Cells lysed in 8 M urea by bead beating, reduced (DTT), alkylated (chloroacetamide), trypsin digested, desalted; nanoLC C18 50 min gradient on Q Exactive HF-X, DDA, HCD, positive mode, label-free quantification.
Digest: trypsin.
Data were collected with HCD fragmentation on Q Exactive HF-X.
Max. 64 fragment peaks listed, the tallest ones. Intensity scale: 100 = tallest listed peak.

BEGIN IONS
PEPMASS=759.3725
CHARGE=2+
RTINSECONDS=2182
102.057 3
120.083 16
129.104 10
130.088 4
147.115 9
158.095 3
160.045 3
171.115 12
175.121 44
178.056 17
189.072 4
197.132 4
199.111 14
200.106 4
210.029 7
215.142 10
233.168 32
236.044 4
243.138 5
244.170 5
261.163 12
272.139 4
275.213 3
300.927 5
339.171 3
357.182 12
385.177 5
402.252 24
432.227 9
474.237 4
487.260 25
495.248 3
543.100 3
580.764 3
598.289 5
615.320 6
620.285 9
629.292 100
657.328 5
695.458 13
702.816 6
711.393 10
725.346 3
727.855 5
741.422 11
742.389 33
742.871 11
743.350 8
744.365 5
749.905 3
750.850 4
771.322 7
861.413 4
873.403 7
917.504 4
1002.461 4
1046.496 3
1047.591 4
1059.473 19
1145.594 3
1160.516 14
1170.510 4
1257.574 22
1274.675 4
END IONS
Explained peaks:
147.115	y1 +K
487.260	y4 +PNE
615.320	y5 +Q
744.365	y6 +E
873.403	y7 +E
1002.461	y8 +E
1059.473	y9 +G
1160.516	y10 +T
580.764	y10 2+
1257.574	y11 +P
629.292	y11 2+
702.816	y12 2+ +F
261.163	b2 +LF
129.104	y1-H2O
130.088	y1-NH3
598.289	y5-NH3
620.285	y11-H2O 2+
233.168	a2
750.850	prec-NH3 2+
171.115	int PT-CO
199.111	int PT
385.177	int PTGE
102.057	E immonium
120.083	F immonium
Candidate: LFPTGEEEQPNEK
Conf.: 99%
Not ruled out: nothing close
Modified residues: none | Elemental formula: C66H100N16O25 | Theoretical neutral mass: 1516.7046 Da | Intensity explained: 52% | Bonds covered: 10 of 12 | Protein: Beta-glucosidase (CKN69_04220, A0A4R9CJ32) | Residues: 109-121 | Taxon: Carnobacterium divergens